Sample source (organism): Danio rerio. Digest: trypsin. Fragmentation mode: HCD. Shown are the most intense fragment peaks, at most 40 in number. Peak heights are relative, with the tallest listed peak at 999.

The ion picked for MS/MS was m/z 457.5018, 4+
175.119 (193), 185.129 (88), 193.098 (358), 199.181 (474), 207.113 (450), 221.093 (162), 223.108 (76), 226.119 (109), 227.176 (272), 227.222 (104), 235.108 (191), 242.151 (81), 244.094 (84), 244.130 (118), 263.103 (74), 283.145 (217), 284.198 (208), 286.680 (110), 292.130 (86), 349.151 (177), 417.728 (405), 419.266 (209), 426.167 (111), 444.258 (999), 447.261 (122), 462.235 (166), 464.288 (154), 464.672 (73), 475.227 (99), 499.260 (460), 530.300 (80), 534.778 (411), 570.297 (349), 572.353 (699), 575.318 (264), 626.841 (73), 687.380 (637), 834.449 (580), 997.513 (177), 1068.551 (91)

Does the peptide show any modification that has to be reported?
The answer is no.

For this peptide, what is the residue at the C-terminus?
That is arginine (R).

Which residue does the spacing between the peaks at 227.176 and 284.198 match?
Peak-to-peak difference 57.022; matches glycine (G), residue mass 57.021.

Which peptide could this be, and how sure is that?
LLGYQLAAYFDKPTAR (99%)

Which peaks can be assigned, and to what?
y1 at 175.119; internal LA at 185.129; internal GY-CO at 193.098; a2 at 199.181; internal AY-CO at 207.113; internal GY at 221.093; b2 at 227.176; internal AY at 235.108; internal QL at 242.151; internal DK at 244.130; internal FD at 263.103; b3 at 284.198; y5++ at 286.680; internal YQ at 292.130; internal GYQ at 349.151; y7++ at 417.728; a4 at 419.266; internal YFD at 426.167; y4 at 444.258; b4 at 447.261; internal LGYQ at 462.235; y8++ at 499.260; y9++ at 534.778; y10++ at 570.297; y5 at 572.353; b5 at 575.318; y11++ at 626.841; y6 at 687.380; y7 at 834.449; y8 at 997.513; y9 at 1068.551

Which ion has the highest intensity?
The peak at m/z 444.258 belongs to y4, i.e. the last 4 residues (PTAR), charge 1+.

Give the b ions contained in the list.
b2, b3, b4 and b5.

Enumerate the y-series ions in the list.
y1, y4, y5, y6, y7, y8, y9, y10 and y11.